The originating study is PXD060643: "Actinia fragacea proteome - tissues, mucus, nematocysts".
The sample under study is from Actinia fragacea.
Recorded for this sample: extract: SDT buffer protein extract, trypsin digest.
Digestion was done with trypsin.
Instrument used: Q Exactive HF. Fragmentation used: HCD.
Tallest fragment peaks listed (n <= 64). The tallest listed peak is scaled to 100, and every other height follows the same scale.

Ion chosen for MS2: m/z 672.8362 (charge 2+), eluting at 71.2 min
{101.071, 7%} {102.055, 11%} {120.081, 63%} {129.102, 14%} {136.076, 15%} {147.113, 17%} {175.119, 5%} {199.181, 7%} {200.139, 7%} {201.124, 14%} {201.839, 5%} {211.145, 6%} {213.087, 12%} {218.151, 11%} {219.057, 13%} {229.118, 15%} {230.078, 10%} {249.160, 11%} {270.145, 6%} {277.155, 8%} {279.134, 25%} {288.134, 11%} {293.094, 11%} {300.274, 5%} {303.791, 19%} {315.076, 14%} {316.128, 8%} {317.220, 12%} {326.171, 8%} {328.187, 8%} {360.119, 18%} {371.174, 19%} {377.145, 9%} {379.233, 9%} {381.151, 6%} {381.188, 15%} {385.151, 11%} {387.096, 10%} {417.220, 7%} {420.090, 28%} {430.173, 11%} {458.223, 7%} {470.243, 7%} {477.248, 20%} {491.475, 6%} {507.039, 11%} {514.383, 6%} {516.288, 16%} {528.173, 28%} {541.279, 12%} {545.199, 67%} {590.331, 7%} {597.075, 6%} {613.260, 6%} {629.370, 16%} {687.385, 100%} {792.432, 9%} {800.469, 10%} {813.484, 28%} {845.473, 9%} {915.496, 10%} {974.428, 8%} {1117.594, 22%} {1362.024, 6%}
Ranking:
1. (pyro)-QGFNDLPIC(cam)VAK: almost certain
PTMs: cyclisation to pyroglutamate on the N-terminus and carbamidomethylation on C9 | Calculated mass: 1343.6544 Da | Error: +2.6 ppm | Matched intensity: 54% | Bonds covered: 9 of 11 | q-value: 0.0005 | Measured neutral mass: 1343.658 Da | Order not shown by the fragments: Q1-F3
Ion assignments:
ion	m/z
y6+	687.385
b5+	545.199
imm(F)	120.081
b5-NH3+	528.173
y4+	477.248
int(PIC(cam))	371.174
y1+	147.113
int(DL)	229.118
y1-H2O+	129.102
y2-NH3+	201.124
y3+	317.220
int(PIC(cam)VA)	541.279
b4+	430.173
a3+	288.134
y2+	218.151
y8+	915.496
int(ND)	230.078
y7+	800.469
int(FND)	377.145
int(DLP)	326.171
b3+	316.128
imm(Q)	101.071
y2-H2O+	200.139
y5+	590.331
int(PIC(cam)V)	470.243
int(LP)	211.145